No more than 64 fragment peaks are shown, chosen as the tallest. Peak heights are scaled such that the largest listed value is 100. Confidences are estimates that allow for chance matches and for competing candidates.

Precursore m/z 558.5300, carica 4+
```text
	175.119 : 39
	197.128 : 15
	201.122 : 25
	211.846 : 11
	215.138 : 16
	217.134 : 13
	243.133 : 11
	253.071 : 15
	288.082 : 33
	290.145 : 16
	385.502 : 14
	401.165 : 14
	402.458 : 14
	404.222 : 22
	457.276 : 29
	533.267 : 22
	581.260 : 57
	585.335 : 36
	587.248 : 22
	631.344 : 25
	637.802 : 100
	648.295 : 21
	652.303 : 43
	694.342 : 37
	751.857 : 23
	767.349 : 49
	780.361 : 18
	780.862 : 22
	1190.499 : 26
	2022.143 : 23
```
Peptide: KQSLQLTELQNHYDETQR
Match probability: 0.99
Calculated monoisotopic mass: 2230.0978 Da | Precursor error: -3.1 ppm | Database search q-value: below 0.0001 | Measured neutral mass: 2230.091 Da
Fragment matches:
```text
	175.119 : 39 y1
	197.128 : 15 unassigned
	201.122 : 25 unassigned
	211.846 : 11 unassigned
	215.138 : 16 unassigned
	217.134 : 13 unassigned
	243.133 : 11 unassigned
	253.071 : 15 unassigned
	288.082 : 33 unassigned
	290.145 : 16 unassigned
	385.502 : 14 unassigned
	401.165 : 14 unassigned
	402.458 : 14 unassigned
	404.222 : 22 y3
	457.276 : 29 b4
	533.267 : 22 y4
	581.260 : 57 unassigned
	585.335 : 36 b5
	587.248 : 22 y9-NH3 2+
	631.344 : 25 unassigned
	637.802 : 100 unassigned
	648.295 : 21 y5
	652.303 : 43 y10 2+
	694.342 : 37 unassigned
	751.857 : 23 unassigned
	767.349 : 49 y12 2+
	780.361 : 18 unassigned
	780.862 : 22 unassigned
	1190.499 : 26 unassigned
	2022.143 : 23 unassigned
```

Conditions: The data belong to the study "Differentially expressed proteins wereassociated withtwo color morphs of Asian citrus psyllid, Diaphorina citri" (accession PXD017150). Taxon: Diaphorina citri. Cleavage enzyme: trypsin. Spectrometer: Q Exactive.